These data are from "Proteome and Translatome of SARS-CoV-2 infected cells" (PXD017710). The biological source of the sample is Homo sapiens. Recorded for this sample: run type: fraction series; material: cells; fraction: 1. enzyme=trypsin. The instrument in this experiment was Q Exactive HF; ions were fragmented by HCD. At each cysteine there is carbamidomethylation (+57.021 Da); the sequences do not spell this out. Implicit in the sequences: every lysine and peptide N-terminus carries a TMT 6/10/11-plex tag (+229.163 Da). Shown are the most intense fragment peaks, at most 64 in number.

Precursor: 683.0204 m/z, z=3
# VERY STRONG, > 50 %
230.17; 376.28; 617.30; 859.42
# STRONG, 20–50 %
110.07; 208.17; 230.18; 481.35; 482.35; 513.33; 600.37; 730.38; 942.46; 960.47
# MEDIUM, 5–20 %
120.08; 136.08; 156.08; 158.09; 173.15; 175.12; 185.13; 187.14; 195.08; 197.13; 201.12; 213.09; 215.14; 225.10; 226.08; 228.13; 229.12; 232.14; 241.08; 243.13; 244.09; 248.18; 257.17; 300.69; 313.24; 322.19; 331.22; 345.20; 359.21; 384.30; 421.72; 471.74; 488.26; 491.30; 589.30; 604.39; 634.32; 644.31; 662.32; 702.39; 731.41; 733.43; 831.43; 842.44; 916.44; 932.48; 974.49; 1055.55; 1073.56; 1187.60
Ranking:
1. EEEIETLNEMSHK: confident, 99%
Molecular formula: C81[13C]8H145N19[15N]2O31S
Bond coverage: 12 of 12
Stretches of unproven order: none
Interpreted peaks: {"imm. H": 110.07, "internal TL-CO": 187.14, "internal TL-H2O": 197.13, "internal TL": 215.14, "internal SH": 225.10, "internal NE-H2O": 226.08, "internal LN": 228.13, "whole tag": 230.17, "internal EI": 243.13, "internal NE": 244.09, "y2²⁺": 257.17, "y3²⁺": 300.69, "a1": 331.22, "b1": 359.21, "y1": 376.28, "y5-H2O²⁺": 421.72, "b2": 488.26, "y2": 513.33, "a3": 589.30, "y3": 600.37, "b3": 617.30, "a4": 702.39, "b4": 730.38, "y4": 731.41, "a5": 831.43, "y5-H2O": 842.44, "b5": 859.42, "a6": 932.48, "b6-H2O": 942.46, "b6": 960.47, "y6": 974.49, "b7-H2O": 1055.55, "b7": 1073.56, "b8": 1187.60}